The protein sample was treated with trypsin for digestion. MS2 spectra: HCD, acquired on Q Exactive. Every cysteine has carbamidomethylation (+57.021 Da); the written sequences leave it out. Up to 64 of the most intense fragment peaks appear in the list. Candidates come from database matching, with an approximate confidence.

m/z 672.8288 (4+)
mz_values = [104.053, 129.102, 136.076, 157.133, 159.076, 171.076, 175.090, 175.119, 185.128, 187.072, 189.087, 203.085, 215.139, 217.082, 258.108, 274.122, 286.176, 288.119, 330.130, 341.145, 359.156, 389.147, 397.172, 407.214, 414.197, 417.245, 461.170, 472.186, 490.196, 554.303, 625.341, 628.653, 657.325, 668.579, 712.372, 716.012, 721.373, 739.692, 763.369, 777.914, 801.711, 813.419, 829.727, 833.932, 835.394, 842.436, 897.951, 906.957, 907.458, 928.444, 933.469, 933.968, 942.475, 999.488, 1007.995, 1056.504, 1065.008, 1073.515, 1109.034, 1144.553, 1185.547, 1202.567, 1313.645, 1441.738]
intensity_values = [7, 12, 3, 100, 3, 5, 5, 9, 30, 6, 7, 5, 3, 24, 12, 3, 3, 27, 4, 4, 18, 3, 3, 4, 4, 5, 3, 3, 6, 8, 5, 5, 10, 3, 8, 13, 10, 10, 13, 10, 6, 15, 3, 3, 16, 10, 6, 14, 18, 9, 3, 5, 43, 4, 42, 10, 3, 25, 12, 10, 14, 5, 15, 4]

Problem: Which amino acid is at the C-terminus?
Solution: Arginine, written R.

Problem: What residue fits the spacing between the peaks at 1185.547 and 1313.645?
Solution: Spacing 128.098 -> lysine (K), residue mass 128.095.

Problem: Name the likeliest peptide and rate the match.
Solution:
* AITDAAMMAEELKKEQDTSAHLER	0.99

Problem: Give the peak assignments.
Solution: 157.13: a2 | 942.48: y16(2+) | 1008.00: y17(2+) | 185.13: b2 | 288.12: TDA internal | 1073.52: y18(2+) | 217.08: TD internal | 359.16: TDAA internal | 907.46: y15(2+)+i | 835.39: y22(3+) | 1313.65: y11 | 813.42: y7 | 1185.55: y10 | 906.96: y15(2+) | 716.01: y18(3+) | 763.37: y20(3+) | 258.11: EQ internal | 1109.03: y19(2+) | 739.69: y19(3+) | 1144.55: y20(2+) | 1056.50: y9 | 842.44: y14(2+) | 777.91: y13(2+) | 721.37: y12(2+) | 657.33: y11(2+) | 175.12: y1 | 928.44: y8 | 554.30: y4 | 712.37: y6 | 104.05: immonium M | 189.09: TS internal | 187.07: DA internal | 801.71: y21(3+) | 897.95: y15-H2O(2+) | 628.65: y16(3+) | 933.97: y16-NH3(2+) | 203.09: AM internal | 625.34: y5 | 175.09: AM-CO internal | 417.25: y3 | 171.08: TS-H2O internal | 1441.74: y12 | 330.13: AEE internal | 999.49: y17-NH3(2+) | 407.21: y7(2+) | 389.15: DAAM internal | 1065.01: y18-NH3(2+) | 159.08: SA internal | 215.14: IT internal | 274.12: AAM internal | 286.18: b3 | 933.47: y16-H2O(2+) | 461.17: MAEE internal

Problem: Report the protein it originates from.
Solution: Myosin-2 (MYH2, Q9UKX2), residues 1764 to 1787 (other genes whose proteins hold it: 8).

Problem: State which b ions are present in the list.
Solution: b2 and b3.

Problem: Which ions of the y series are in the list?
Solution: y1, y3, y4, y5, y6, y7, y8, y9, y10, y11, y12, y13, y14, y15, y16, y17, y18, y19, y20, y21 and y22.